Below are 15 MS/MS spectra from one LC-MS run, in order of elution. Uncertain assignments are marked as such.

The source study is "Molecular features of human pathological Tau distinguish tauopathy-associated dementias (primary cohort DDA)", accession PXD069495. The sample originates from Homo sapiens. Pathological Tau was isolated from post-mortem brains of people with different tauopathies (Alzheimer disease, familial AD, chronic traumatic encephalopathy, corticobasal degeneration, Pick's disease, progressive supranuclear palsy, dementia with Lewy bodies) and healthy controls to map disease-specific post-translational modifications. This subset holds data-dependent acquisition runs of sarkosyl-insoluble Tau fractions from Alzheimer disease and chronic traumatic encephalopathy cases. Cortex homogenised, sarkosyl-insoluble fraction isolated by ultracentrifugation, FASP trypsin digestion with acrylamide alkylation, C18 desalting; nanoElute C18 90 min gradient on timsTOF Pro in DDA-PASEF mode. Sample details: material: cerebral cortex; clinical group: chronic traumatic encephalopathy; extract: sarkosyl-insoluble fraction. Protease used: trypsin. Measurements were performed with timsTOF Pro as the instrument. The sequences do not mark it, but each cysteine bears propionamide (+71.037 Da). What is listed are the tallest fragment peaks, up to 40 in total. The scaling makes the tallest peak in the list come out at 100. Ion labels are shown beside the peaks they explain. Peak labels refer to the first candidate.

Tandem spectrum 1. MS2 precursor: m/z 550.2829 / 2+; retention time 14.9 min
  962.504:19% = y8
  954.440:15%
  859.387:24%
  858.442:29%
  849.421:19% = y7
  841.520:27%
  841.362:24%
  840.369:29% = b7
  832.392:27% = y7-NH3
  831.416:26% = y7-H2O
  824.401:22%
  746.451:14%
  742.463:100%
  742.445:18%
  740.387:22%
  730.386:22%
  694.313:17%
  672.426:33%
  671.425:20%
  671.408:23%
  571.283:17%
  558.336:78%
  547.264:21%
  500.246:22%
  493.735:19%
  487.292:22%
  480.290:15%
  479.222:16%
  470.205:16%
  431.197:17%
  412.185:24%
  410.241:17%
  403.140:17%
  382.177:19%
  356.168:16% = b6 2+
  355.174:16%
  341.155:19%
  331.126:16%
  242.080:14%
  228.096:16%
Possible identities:
* HIQNMSEIK	90%

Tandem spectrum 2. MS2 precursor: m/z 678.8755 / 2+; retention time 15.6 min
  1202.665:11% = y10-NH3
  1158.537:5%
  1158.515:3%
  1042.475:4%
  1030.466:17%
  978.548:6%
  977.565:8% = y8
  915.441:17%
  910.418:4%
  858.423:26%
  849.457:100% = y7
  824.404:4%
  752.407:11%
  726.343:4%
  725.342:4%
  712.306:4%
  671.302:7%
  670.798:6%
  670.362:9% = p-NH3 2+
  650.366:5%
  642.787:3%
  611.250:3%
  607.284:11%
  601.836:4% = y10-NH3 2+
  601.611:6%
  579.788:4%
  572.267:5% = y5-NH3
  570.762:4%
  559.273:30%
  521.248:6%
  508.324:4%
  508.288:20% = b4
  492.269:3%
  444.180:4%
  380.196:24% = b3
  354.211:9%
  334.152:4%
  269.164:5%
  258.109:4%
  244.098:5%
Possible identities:
* HIEKLFTANQR	60%

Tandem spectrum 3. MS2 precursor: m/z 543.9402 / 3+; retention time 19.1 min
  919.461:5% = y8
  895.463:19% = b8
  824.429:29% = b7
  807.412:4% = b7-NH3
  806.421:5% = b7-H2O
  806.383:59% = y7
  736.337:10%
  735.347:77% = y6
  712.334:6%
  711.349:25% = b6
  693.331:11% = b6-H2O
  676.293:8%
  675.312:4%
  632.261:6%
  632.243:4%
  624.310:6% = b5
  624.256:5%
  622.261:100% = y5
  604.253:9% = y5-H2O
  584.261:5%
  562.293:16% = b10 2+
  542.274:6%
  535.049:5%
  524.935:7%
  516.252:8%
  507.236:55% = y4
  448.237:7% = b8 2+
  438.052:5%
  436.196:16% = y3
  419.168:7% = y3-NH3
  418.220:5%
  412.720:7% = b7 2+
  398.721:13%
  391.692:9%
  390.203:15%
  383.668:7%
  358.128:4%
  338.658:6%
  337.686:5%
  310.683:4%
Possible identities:
* KHETQSLALDACSR	99%

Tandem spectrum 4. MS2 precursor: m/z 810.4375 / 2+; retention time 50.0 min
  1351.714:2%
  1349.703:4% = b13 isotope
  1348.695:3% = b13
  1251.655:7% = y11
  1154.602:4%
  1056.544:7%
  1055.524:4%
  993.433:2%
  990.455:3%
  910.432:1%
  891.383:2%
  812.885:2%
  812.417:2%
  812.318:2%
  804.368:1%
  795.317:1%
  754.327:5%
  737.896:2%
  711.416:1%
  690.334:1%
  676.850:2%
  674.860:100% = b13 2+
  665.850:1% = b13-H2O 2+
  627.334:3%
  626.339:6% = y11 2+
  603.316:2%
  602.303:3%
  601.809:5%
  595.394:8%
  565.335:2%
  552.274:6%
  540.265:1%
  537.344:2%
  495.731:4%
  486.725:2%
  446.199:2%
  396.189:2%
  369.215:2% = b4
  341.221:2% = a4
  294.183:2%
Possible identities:
* VTAPCTPLRGPPSPR	40%

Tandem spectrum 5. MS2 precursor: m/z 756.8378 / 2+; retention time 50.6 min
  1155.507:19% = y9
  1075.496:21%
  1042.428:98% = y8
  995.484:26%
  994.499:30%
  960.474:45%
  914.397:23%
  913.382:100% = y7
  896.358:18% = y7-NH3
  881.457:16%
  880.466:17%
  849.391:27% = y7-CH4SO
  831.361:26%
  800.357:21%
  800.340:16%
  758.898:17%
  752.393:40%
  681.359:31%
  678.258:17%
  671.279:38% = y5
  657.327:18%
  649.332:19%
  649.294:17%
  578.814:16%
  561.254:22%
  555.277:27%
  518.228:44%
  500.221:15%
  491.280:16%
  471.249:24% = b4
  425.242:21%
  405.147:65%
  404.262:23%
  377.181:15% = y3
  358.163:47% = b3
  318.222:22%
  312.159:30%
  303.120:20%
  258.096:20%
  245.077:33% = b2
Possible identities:
* EDILENQFM[Oxidation]DSR	99%

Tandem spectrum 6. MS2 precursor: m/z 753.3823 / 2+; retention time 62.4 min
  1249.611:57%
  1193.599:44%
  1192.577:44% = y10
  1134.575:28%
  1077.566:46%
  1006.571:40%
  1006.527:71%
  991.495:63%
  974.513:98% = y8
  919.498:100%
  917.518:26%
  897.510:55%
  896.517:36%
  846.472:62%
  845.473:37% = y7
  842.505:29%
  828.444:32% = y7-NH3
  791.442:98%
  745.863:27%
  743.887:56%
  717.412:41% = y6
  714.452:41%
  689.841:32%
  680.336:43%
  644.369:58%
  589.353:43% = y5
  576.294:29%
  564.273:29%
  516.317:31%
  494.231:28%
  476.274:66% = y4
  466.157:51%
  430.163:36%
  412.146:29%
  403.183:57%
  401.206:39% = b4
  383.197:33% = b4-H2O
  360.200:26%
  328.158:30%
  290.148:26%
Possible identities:
* AIESMEQQLSELK	99%

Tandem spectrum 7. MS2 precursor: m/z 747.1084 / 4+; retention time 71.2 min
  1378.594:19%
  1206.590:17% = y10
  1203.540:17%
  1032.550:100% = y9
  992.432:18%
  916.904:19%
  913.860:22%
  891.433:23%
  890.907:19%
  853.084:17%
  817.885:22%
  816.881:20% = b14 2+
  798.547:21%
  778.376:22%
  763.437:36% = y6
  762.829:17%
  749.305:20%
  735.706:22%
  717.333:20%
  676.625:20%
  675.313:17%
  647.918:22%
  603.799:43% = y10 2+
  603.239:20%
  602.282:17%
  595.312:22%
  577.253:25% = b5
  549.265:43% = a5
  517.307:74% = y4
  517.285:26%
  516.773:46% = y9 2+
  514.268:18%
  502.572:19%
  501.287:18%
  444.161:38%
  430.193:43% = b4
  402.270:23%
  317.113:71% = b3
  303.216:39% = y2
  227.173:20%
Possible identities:
* SNDLFPVHHLDNNEFCPGDFVVDKR	90%

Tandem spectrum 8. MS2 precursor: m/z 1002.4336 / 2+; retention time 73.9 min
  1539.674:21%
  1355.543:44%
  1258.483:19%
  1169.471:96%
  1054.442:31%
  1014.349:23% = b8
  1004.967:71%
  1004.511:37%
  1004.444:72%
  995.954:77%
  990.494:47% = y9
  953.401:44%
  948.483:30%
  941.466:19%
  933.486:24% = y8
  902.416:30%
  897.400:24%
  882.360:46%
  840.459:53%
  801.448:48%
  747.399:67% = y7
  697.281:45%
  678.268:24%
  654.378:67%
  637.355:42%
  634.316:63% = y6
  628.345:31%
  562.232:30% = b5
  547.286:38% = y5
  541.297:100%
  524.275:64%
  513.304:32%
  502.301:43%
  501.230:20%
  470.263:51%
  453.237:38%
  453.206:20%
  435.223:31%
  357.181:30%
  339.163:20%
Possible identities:
* NGFDQCDYGWLSDASVR	90%

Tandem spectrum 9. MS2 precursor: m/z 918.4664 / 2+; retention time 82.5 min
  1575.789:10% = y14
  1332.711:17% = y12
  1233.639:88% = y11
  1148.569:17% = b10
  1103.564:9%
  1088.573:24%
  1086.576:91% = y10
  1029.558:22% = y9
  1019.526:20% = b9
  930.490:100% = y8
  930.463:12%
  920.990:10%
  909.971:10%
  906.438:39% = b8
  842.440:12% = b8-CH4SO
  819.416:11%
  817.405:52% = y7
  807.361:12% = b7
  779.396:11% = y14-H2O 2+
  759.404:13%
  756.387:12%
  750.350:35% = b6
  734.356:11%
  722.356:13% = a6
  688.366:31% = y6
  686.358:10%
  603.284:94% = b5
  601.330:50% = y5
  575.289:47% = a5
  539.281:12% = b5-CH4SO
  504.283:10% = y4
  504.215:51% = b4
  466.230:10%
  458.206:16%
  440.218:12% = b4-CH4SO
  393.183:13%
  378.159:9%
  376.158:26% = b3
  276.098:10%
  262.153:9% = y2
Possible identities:
* M[Oxidation]IDQVFGVLESPELSR	99%

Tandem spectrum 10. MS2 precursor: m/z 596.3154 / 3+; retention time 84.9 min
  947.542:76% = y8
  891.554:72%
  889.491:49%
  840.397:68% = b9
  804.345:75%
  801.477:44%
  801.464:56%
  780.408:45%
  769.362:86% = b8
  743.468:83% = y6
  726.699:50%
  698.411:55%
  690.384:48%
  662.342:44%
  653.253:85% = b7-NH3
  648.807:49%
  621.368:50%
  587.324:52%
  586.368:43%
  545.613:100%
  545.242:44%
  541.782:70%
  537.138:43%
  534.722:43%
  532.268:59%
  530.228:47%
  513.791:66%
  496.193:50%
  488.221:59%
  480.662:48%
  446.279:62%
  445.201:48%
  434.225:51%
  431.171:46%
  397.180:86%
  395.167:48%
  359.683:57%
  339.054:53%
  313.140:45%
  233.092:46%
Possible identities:
* DPQGNGTVAGFELLLQK	60%

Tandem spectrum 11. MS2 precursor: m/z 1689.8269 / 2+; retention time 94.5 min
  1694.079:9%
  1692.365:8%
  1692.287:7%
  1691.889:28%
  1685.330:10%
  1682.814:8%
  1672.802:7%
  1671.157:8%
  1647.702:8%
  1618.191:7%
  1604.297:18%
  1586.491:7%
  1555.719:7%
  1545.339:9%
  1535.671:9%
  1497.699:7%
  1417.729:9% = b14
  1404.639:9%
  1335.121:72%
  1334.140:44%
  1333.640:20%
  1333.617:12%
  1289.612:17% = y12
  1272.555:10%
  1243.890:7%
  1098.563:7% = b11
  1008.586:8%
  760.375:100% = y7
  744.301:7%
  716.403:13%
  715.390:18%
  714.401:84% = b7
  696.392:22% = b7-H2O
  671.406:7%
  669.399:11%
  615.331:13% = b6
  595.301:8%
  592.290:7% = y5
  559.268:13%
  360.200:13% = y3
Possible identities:
* ATLTDLVPGTEYGVGISAVMNSQQSVPATMNAR	90%

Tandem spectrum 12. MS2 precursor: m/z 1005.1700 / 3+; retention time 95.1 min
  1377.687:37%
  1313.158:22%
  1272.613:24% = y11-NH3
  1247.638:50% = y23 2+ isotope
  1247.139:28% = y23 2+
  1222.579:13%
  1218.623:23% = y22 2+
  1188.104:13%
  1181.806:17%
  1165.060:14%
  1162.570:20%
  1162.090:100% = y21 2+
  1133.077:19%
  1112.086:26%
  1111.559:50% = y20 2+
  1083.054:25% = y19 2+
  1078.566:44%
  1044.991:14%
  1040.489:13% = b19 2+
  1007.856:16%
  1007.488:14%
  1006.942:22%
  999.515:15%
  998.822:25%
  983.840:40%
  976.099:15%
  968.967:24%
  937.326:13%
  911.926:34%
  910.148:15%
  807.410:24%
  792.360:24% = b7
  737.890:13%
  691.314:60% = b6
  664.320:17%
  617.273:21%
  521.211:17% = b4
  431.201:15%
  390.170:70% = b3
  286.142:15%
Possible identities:
* M[Oxidation]LEMGITGPEGHVLSRPEELEAEAVFR	85%

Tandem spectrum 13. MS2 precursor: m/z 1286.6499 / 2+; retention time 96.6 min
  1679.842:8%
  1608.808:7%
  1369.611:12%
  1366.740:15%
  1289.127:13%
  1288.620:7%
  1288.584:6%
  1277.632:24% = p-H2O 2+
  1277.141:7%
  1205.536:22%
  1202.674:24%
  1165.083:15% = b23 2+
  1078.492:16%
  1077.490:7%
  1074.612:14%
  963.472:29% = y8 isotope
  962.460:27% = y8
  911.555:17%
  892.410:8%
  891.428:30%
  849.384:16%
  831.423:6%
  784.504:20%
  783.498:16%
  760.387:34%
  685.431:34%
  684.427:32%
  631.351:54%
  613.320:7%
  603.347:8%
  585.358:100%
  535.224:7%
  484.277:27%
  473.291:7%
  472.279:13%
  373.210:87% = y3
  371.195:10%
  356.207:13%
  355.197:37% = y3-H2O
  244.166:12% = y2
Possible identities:
* [Acetyl]-SATVVDAVNAAPLSGSKEMSLEEPK	50%
* VDLGSEVYRM[Oxidation]LREPAEPVAAEPK	10%
The evidence is split between these peptides.
Probable second peptide in the scan: LEQLFEMADQYQYQVVLVEPK (2+), giving b3 371.195, y4 472.279, b4 484.277, y5 585.358, y6 684.427, b6 760.387, y7 783.498, b7 891.428, y8 911.555, y9 1074.612, b9 1077.490, y10 1202.674

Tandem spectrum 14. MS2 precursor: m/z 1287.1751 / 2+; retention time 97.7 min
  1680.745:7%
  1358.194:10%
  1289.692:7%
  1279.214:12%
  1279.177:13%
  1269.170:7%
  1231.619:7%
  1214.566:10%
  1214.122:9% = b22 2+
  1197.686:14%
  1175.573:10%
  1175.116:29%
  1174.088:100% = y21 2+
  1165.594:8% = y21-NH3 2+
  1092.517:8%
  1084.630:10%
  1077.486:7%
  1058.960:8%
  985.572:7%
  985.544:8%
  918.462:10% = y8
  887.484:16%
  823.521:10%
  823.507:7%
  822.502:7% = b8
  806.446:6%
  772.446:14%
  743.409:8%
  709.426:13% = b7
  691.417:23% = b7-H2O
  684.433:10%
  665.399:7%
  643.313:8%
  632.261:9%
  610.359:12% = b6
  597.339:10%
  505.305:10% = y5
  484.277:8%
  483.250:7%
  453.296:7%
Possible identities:
* LLPQGTVIFEDISIEHFEGTVTK	90%

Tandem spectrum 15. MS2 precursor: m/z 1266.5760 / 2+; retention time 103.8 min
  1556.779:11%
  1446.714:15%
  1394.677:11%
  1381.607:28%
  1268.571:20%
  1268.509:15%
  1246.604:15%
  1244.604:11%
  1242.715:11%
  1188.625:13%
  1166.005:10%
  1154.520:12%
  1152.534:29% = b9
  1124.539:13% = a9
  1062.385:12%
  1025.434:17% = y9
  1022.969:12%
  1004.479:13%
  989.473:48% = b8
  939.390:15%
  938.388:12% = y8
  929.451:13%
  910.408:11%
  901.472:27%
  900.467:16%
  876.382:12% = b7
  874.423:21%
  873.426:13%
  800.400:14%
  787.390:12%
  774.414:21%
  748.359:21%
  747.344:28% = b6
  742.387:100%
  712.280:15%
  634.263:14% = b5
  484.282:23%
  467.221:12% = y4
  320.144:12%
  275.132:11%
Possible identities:
* DWQGFLELYLQNSPEACDYGL	90%